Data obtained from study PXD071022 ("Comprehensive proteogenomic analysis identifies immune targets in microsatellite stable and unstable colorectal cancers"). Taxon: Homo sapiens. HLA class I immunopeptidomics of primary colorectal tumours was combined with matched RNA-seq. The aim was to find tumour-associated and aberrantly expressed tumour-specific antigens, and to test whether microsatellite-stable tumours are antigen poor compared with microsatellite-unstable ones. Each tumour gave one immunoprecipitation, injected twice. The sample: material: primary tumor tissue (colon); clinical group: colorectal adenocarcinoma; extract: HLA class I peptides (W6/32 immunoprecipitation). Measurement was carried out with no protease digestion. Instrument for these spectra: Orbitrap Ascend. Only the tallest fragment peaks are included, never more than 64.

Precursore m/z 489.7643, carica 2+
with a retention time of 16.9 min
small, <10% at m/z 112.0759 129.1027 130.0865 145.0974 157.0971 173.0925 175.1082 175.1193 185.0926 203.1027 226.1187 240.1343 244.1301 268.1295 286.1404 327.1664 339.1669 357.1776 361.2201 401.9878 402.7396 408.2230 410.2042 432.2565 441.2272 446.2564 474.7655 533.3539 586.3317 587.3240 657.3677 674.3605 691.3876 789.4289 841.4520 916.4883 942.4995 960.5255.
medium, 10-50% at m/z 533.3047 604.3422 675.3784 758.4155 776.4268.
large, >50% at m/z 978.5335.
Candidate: TTTAATASVR [0.99]
Mods: none
Molecular formula: C39H71N13O16
Monoisotopic mass: 977.5142 Da
Bond coverage: 7 of 9
Species: Homo sapiens
Order not fixed by the main ion series: S8-V9
Explained peaks: 776.4268 y8, 604.3422 y6, 675.3784 y7, 533.3047 y5, 758.4155 y8-18, 175.1082 a2, 203.1027 b2, 185.0926 b2-18, 286.1404 b3-18, 432.2565 y4, 175.1193 y1, 357.1776 b4-18, 361.2201 y3, 145.0974 TA-28 internal, 173.0925 TA internal, 226.1187 TAA-18 internal, 586.3317 y6-18, 244.1301 TAA internal, 657.3677 y7-18